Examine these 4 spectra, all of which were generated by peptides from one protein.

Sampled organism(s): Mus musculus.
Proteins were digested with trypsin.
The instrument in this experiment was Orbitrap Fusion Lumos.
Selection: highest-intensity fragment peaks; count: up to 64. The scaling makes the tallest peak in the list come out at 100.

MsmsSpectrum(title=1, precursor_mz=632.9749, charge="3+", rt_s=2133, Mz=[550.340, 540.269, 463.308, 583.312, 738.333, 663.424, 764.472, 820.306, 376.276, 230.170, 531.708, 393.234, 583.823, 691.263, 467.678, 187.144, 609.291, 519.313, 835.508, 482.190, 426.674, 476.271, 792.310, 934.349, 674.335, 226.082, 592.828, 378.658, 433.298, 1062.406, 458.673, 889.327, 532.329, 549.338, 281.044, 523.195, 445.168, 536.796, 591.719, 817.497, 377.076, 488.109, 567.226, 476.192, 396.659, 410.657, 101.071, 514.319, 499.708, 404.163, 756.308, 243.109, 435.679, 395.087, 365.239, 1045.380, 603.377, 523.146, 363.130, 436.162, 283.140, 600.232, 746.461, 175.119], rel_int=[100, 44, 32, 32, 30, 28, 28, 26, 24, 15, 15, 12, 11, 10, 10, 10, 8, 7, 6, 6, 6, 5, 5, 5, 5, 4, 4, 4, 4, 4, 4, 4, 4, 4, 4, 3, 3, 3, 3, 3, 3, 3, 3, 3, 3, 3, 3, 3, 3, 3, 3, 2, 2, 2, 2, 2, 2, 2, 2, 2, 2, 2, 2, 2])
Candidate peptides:
1) (tmt)-YM(ox)C(triox)ENQATISSK(tmt) | fairly high, 90%
Fragment ions: immonium Q at 101.071 | intact tag at 230.170 | internal NQ at 243.109 | internal C(triox)E at 281.044 | a1 at 365.239 | y1 at 376.276 | internal C(triox)EN-H2O at 377.076 | b1 at 393.234 | internal C(triox)EN at 395.087 | y2 at 463.308 | b2-CH4SO at 476.271 | internal C(triox)ENQ at 523.146 | y3-H2O at 532.329 | b2 at 540.269 | y3 at 550.340 | y4 at 663.424 | b3 at 691.263 | y5-H2O at 746.461 | b4-CH4SO at 756.308 | y5 at 764.472 | a4 at 792.310 | y6-H2O at 817.497 | b4 at 820.306 | y6 at 835.508 | b5 at 934.349 | b6-NH3 at 1045.380 | b6 at 1062.406

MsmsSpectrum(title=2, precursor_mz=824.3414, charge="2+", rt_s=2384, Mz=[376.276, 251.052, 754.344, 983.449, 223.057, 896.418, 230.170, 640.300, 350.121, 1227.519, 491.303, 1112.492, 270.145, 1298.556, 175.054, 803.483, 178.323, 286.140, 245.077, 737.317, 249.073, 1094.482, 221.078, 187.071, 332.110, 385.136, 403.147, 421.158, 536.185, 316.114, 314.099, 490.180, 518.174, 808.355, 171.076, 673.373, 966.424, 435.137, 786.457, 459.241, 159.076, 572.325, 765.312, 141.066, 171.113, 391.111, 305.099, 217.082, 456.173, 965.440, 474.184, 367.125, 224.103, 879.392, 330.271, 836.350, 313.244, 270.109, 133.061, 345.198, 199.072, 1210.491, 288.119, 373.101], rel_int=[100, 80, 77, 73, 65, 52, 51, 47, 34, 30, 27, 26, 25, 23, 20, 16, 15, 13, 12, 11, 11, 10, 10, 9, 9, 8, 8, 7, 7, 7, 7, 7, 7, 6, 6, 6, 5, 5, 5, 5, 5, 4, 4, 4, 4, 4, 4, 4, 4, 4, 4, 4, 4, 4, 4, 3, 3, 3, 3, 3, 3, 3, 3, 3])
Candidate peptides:
1) TC(mmts)VADESAANC(mmts)DK(tmt) | high, 99%
Fragment ions: internal SA-H2O at 141.066 | internal SA at 159.076 | internal VA at 171.113 | internal AD at 187.071 | internal ES-H2O at 199.072 | internal ES at 217.082 | internal C(mmts)V-CO at 221.078 | a2 at 223.057 | intact tag at 230.170 | internal DE at 245.077 | internal C(mmts)V at 249.073 | b2 at 251.052 | internal ESA-H2O at 270.109 | internal VAD at 286.140 | internal ESA at 288.119 | internal ADE at 316.114 | b3-H2O at 332.110 | b3 at 350.121 | y1 at 376.276 | b4-H2O at 403.147 | b4 at 421.158 | internal C(mmts)VAD at 435.137 | y2 at 491.303 | b5-H2O at 518.174 | b5 at 536.185 | y3 at 640.300 | y4-NH3 at 737.317 | y4 at 754.344 | y5-NH3 at 808.355 | y6-NH3 at 879.392 | y6 at 896.418 | y7-H2O at 965.440 | y7-NH3 at 966.424 | y7 at 983.449 | y8-H2O at 1094.482 | y8 at 1112.492 | y9-NH3 at 1210.491 | y9 at 1227.519 | y10 at 1298.556

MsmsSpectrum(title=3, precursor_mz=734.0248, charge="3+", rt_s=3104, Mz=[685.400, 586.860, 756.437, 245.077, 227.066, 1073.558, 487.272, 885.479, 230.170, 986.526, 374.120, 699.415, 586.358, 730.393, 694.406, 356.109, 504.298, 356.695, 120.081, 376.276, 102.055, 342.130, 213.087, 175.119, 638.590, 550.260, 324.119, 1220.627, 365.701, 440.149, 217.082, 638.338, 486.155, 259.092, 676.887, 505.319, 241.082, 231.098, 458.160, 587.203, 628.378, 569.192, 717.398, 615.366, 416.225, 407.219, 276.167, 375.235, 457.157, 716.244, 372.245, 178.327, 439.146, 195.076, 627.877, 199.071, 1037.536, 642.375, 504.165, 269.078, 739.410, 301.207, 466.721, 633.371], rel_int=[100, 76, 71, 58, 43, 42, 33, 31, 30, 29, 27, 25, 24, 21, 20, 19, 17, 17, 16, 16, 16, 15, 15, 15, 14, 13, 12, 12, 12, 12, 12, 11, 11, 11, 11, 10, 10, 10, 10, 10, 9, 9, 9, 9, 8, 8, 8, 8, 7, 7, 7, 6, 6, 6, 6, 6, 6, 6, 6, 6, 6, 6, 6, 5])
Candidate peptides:
1) AADK(tmt)DTC(mmts)FSTEGPNLVTR | high, 99%
Fragment ions: immonium E at 102.055 | immonium F at 120.081 | y1 at 175.119 | intact tag at 230.170 | y2 at 276.167 | b5-H2O²⁺ at 356.695 | b5²⁺ at 365.701 | y3 at 375.235 | b6-H2O²⁺ at 407.219 | b6²⁺ at 416.225 | b4 at 615.366 | y6 at 699.415 | b5 at 730.393 | y7-NH3 at 739.410 | y7 at 756.437 | y8 at 885.479 | y9 at 986.526 | y10 at 1073.558 | y11 at 1220.627

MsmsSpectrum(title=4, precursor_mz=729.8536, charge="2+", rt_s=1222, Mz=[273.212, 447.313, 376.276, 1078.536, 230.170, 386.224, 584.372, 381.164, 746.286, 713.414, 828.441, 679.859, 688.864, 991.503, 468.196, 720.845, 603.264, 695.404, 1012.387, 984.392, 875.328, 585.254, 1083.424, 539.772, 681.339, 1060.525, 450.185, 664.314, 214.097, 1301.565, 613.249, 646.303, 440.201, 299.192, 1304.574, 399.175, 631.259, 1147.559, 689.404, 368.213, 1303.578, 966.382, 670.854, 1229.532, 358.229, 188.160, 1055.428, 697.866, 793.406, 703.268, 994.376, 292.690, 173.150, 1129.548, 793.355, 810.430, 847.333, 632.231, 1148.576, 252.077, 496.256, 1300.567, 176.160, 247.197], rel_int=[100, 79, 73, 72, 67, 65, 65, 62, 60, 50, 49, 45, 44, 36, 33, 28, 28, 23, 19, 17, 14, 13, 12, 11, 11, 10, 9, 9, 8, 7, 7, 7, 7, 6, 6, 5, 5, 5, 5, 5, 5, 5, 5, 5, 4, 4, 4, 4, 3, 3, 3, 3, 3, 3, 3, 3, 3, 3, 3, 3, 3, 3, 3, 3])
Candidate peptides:
1) (tmt)-C(triox)SYDEHAK(tmt) | fairly high, 90%
Fragment ions: intact tag at 230.170 | y1 at 376.276 | b1 at 381.164 | a2 at 440.201 | y2 at 447.313 | b2-H2O at 450.185 | b2 at 468.196 | y6²⁺ at 496.256 | y7²⁺ at 539.772 | y3 at 584.372 | a3 at 603.264 | b3-H2O at 613.249 | b3 at 631.259 | y4-H2O at 695.404 | y4 at 713.414 | p-H2O²⁺ at 720.845 | b4 at 746.286 | y5-H2O at 810.430 | y5 at 828.441 | a5 at 847.333 | b5 at 875.328 | a6 at 984.392 | y6 at 991.503 | b6-H2O at 994.376 | b6 at 1012.387 | a7 at 1055.428 | y7-H2O at 1060.525 | y7 at 1078.536 | b7 at 1083.424

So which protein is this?
Albumin (Alb, P07724).

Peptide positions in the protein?
CSYDEHAK (58-65), TCVADESAANCDK (76-88), YMCENQATISSK (287-298), AADKDTCFSTEGPNLVTR (585-602).

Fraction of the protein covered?
Of the 608 residues in the protein, the peptides cover 51, or 8%.